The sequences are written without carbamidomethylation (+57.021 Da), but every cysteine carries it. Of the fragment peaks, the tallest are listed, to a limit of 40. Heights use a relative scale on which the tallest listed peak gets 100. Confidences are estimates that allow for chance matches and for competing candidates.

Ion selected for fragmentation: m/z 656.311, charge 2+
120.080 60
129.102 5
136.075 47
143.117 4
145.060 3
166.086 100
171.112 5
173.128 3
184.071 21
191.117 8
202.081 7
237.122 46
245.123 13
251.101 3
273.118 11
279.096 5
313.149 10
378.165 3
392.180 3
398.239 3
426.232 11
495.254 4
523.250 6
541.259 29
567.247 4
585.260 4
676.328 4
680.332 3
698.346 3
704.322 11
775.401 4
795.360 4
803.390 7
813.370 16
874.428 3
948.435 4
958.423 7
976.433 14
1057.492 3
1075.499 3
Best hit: GSGAPSGALDYVAF
How sure: high
PTMs: none
Chemical formula: C59H86N14O20
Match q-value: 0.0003
Peptide ends: one end was not made by the enzyme
Annotated peaks: 166.086: y1+ | 237.122: y2+ | 145.060: b2+ | 202.081: b3+ | 273.118: b4+ | 585.260: b8+ | 698.346: b9+ | 813.370: b10+ | 976.433: b11+ | 1075.499: b12+ | 184.071: b3-H2O+ | 567.247: b8-H2O+ | 680.332: b9-H2O+ | 795.360: b10-H2O+ | 958.423: b11-H2O+ | 1057.492: b12-H2O+ | 245.123: a4+ | 948.435: a11+ | 143.117: int(VA-CO) | 171.112: int(VA) | 251.101: int(DY-CO) | 279.096: int(DY) | 313.149: int(SGAP) | 378.165: int(DYV) | 392.180: int(LDY) | 426.232: int(PSGAL) | 541.259: int(PSGALD) | 120.080: imm. F | 136.075: imm. Y

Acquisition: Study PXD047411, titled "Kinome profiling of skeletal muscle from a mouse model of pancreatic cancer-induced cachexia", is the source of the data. Sample origin: Mus musculus. Conditions of this sample: strain: C57BL/6J; material: quadriceps muscle; extract: multiplexed kinase inhibitor bead enrichment. The protease here was trypsin. For these measurements the instrument was Q Exactive HF and fragmentation was done by HCD.